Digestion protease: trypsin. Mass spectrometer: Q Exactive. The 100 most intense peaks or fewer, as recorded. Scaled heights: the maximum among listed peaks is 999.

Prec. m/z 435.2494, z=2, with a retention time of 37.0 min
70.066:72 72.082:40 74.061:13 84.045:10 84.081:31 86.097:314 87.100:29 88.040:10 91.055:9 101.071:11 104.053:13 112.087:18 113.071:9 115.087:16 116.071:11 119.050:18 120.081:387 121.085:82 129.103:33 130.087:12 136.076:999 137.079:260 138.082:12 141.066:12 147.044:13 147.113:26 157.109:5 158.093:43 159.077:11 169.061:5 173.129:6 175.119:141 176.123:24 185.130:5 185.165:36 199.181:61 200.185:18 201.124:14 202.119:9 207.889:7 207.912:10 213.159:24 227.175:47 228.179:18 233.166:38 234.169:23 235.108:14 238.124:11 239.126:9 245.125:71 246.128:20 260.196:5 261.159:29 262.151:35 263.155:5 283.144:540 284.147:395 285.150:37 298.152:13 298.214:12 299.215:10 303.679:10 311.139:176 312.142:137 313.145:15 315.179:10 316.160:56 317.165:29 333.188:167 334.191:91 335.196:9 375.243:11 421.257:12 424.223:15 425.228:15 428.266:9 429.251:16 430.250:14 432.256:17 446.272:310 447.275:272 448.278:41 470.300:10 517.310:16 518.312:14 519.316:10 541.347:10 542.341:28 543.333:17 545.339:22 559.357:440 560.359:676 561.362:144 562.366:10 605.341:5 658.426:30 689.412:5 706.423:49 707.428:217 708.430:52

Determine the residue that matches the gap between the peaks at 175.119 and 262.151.
The spacing of 87.032 matches serine (S), whose residue mass is 87.032.

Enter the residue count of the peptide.
7 residues long.

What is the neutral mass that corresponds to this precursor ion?
The value is 868.484 Da, the product of (m/z − 1.00728) and 2.

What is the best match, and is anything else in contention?
YFLLASR
Probability: 99%

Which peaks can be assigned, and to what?
* 175.12 = y1
* 262.15 = y2
* 333.19 = y3
* 446.27 = y4
* 559.36 = y5
* 706.42 = y6
* 311.14 = b2
* 424.22 = b3
* 157.11 = y1-H2O
* 158.09 = y1-NH3
* 245.13 = y2-NH3
* 315.18 = y3-H2O
* 316.16 = y3-NH3
* 428.27 = y4-H2O
* 429.25 = y4-NH3
* 541.35 = y5-H2O
* 283.14 = a2
* 141.07 = internal AS-H2O
* 159.08 = internal AS
* 185.13 = internal LA
* 199.18 = internal LL-CO
* 227.18 = internal LL
* 233.17 = internal FL-CO
* 261.16 = internal FL
* 298.21 = internal LLA
* 86.10 = imm. L/I
* 112.09 = imm. R-NH3
* 120.08 = imm. F
* 136.08 = imm. Y
* 87.10 = imm. L/I iso1
* 121.09 = imm. F iso1
* 137.08 = imm. Y iso1
* 138.08 = imm. Y iso2
* 176.12 = y1 iso1
* 200.19 = internal LL-CO iso1
* 228.18 = internal LL iso1
* 246.13 = y2-NH3 iso1
* 263.16 = y2 iso1